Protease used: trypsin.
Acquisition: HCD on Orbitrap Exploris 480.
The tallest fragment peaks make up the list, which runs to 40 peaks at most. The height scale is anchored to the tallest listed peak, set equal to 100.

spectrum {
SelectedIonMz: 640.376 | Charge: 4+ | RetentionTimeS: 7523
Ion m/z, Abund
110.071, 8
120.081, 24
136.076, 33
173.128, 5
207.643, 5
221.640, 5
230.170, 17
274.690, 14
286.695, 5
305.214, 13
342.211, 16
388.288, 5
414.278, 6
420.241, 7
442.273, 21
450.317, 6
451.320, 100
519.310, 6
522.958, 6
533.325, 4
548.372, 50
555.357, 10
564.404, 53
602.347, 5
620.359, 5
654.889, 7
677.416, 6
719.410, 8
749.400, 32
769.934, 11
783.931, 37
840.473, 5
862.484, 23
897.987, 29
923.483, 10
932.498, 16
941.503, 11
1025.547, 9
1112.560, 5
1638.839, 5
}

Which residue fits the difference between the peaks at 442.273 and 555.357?
The peaks are 113.084 apart, matching leucine or isoleucine (L/I) with residue mass 113.084.

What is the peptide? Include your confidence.
#1 [TMTpro]-HLQLAIRGDEELDSLIK[TMTpro]	0.99

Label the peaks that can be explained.
imm H 110.071
b1^2 221.640
tag ion 305.214
b3^2 342.211
a1 414.278
b1 442.273
y1 451.320
b11^3 522.958
b2 555.357
y2 564.404
b9^2 654.889
b10^2 719.410
b11^2 783.931
b12^2 840.473
b13^2 897.987
b14-18^2 932.498
b14^2 941.503
Likely also present: [TMTpro]-DVTELYLDGNQFTLVPK[TMTpro], 4+, precursor 640.86. Ions: b2 519.310, y2 548.372, b3 620.359, b4 749.400, b5 862.484, b6 1025.547